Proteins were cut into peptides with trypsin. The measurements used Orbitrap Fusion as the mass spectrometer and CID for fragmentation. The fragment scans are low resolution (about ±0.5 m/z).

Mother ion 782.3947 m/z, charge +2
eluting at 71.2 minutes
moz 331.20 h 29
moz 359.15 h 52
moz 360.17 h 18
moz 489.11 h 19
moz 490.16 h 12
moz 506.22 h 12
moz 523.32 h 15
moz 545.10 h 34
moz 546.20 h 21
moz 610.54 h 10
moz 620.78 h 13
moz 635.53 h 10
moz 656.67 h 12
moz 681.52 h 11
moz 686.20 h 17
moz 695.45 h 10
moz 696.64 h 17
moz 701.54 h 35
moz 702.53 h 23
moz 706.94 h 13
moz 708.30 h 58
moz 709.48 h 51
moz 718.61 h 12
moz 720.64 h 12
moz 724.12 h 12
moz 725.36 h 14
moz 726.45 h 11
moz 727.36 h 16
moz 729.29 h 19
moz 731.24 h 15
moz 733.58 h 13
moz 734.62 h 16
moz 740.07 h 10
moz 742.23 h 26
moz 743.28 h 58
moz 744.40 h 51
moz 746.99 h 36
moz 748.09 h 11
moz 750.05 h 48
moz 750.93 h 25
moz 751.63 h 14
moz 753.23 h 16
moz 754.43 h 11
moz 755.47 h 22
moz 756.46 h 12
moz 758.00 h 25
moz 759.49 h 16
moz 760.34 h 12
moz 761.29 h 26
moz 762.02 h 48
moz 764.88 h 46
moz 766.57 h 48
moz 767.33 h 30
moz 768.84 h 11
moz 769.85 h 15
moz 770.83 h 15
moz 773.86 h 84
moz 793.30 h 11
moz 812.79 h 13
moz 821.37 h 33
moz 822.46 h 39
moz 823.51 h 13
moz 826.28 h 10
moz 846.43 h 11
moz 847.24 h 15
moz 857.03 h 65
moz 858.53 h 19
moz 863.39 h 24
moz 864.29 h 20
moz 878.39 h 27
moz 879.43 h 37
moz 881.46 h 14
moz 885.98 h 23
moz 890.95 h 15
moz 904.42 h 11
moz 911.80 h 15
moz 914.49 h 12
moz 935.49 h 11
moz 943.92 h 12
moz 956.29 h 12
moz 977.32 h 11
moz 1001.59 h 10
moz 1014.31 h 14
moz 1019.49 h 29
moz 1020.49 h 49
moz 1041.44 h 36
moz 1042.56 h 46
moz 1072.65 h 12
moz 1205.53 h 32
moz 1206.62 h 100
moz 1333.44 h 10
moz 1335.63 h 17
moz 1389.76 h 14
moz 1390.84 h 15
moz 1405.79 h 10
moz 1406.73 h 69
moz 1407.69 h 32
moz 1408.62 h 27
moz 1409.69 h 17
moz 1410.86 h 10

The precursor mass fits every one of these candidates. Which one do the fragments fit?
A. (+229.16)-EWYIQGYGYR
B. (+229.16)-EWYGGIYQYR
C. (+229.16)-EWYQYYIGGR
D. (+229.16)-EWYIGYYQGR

Option D, (+229.16)-EWYIGYYQGR. Ion matches (b and y): 8 for A, 10 for B, 6 for C and 13 for D.

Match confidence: 99%
Peaks accounted for: a1 331.20 | b1 359.15 | y3 360.17 | y4-17 506.22 | y4 523.32 | b2 545.10 | y5 686.20 | b3 708.30 | y6 743.28 | a4 793.30 | b4 821.37 | b5 878.39 | y8 1019.49 | b6 1041.44 | y9 1205.53